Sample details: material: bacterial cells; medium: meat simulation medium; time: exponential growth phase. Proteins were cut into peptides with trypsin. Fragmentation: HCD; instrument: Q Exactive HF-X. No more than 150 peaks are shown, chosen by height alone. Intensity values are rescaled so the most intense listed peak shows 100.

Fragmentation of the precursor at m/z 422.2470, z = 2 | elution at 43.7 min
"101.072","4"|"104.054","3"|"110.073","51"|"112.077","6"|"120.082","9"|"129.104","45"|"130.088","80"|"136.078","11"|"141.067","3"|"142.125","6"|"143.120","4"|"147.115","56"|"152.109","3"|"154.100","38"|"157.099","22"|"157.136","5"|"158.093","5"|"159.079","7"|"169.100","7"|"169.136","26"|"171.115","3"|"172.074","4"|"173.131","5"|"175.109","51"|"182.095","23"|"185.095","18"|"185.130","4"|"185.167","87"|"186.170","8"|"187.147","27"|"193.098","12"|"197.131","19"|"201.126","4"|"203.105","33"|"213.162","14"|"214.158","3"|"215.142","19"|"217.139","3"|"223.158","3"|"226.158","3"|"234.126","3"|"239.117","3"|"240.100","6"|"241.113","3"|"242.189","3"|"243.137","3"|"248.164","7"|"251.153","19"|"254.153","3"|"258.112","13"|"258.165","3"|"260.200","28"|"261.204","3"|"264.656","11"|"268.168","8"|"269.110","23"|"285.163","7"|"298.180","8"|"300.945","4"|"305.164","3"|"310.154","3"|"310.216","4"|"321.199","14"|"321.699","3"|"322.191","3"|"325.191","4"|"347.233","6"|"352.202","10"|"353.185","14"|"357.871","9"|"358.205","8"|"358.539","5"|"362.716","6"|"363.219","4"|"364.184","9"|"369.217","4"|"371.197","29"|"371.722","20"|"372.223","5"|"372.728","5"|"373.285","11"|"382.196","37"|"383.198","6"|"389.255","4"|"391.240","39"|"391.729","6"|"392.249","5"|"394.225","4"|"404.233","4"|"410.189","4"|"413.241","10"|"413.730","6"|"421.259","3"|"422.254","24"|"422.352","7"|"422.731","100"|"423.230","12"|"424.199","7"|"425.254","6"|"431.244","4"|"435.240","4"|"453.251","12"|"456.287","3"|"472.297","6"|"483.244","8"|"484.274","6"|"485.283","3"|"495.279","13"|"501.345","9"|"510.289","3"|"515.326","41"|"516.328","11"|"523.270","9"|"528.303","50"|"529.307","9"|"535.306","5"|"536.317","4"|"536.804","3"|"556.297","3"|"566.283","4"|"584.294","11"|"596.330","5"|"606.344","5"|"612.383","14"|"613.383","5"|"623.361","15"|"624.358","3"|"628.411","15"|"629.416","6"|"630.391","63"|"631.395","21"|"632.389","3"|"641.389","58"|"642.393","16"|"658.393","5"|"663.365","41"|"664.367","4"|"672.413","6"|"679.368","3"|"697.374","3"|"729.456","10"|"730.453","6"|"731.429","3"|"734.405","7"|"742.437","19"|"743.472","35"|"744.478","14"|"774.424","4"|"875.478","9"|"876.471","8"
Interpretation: TTLHMLK - 99%
Mods: none
Bond coverage: 6 of 6
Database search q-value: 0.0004
Residues whose order the peaks leave open: none
Ions assigned:
  130.088 y1-NH3
  641.389 y5
  147.115 y1
  175.109 a2
  110.073 imm(H)
  528.303 y4
  129.104 y1-H2O
  391.240 y3
  382.196 int(LHM)
  203.105 b2
  260.200 y2
  371.722 y6++
  742.437 y6
  185.095 b2-H2O
  642.393 y5 isotope
  321.199 y5++
  495.279 int(LHML)
  453.251 b4
  584.294 b5
  264.656 y4++
  352.202 int(TLH)
  413.241 precursor-H2O++
  529.307 y4 isotope
  298.180 b3-H2O
  483.244 int(TLHM)
  425.254 a4
  383.198 int(LHM) isotope
  413.730 precursor-NH3++
  362.716 y6-H2O++
  372.223 y6++ isotope
  363.219 y6-H2O++ isotope
  566.283 b5-H2O
  435.240 b4-H2O
  242.189 y2-H2O
  321.699 y5++ isotope
  697.374 b6
  261.204 y2 isotope
  556.297 a5
  510.289 y4-H2O
  679.368 b6-H2O
  104.054 imm(M)